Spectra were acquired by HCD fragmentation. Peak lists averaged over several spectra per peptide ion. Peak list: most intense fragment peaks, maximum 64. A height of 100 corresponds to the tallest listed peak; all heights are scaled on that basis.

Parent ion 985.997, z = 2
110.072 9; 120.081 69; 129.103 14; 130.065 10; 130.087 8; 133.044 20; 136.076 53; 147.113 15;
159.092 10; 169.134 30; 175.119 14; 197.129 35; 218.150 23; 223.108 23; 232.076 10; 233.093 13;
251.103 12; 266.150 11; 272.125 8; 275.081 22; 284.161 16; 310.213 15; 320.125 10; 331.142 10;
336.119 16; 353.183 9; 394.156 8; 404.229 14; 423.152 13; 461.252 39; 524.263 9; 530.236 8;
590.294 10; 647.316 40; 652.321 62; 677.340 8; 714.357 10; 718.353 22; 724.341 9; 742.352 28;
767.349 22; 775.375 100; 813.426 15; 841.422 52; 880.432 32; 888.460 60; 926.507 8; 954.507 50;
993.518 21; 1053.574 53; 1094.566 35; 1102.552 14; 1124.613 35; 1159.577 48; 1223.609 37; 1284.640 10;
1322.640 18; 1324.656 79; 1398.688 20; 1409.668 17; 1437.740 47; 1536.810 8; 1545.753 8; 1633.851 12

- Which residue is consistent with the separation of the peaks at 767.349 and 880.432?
  The match is leucine or isoleucine (L/I): gap 113.083, residue mass 113.084.

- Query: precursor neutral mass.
  1969.979 Da, where the mass equals 2 times (m/z − 1.00728).

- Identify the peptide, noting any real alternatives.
  YSSPVLTETLLDGAYWR
Confidence in the match: 0.99

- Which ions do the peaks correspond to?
  imm Y 136.076, imm W 159.092, y(1) 175.119, a(2) 223.108, b(2)-H2O 233.093, b(2) 251.103, internal SPV-H2O 266.150, internal SSP 272.125, internal SPV 284.161, internal PVL 310.213, b(3)-H2O 320.125, y(3) 524.263, y(5) 652.321, y(6) 767.349, y(7) 880.432, y(8) 993.518, y(9) 1094.566, y(10) 1223.609, y(11) 1324.656, y(12) 1437.740, y(13) 1536.810, y(14) 1633.851

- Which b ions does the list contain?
  b2.

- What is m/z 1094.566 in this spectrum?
  Ion y(9) is the peak at m/z 1094.566: the last 9 residues (TLLDGAYWR), charge 1+.

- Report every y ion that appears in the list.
  y1, y3, y5, y6, y7, y8, y9, y10, y11, y12, y13 and y14.